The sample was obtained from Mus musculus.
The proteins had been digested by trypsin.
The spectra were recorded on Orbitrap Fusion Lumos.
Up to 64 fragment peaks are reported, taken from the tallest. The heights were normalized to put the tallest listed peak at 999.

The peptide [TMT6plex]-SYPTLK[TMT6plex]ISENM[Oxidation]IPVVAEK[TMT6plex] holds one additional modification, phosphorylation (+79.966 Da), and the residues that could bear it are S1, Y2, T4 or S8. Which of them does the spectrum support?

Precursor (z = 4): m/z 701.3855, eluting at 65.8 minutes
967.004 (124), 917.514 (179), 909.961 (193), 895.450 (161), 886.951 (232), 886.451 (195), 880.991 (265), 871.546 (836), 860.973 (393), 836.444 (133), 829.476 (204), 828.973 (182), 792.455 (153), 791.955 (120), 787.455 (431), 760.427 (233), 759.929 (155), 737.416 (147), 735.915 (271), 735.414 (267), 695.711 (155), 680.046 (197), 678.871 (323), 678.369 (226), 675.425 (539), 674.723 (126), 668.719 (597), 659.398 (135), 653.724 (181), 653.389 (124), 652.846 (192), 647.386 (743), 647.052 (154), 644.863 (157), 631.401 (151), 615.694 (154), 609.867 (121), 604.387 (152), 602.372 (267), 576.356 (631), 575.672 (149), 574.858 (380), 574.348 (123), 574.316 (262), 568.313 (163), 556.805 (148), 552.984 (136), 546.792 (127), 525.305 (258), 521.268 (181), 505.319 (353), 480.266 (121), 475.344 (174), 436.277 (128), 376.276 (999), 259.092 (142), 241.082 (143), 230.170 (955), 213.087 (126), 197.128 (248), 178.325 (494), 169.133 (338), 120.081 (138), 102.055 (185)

The modification is located at S8, i.e. [TMT6plex]-SYPTLK[TMT6plex]IS[Phospho]ENM[Oxidation]IPVVAEK[TMT6plex]. Checked against b6++ at 574.858, b7++ at 631.401 and b4 at 678.369: S8 fits, no fit for T4. With the modification on S8 there is a fit to b6++ at 574.858, b7++ at 631.401 and b4 at 678.369; with it on Y2 there is not. The evidence from b6++ at 574.858, b7++ at 631.401 and b4 at 678.369 fits S8 and not S1.

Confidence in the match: 90%
Assignments: 376.276 -> y1; 230.170 -> cleaved tag; 871.546 -> y6; 576.356 -> y3; 675.425 -> y4; 787.455 -> b10-H3PO4++; 860.973 -> b11-H3PO4++; 574.858 -> b6++; 505.319 -> y2; 678.871 -> y10-H2O++; 678.369 -> b4; 909.961 -> b11++; 102.055 -> immonium E; 917.514 -> b12-H3PO4++; 631.401 -> b7++; 836.444 -> b10++; 436.277 -> y6++; 480.266 -> b2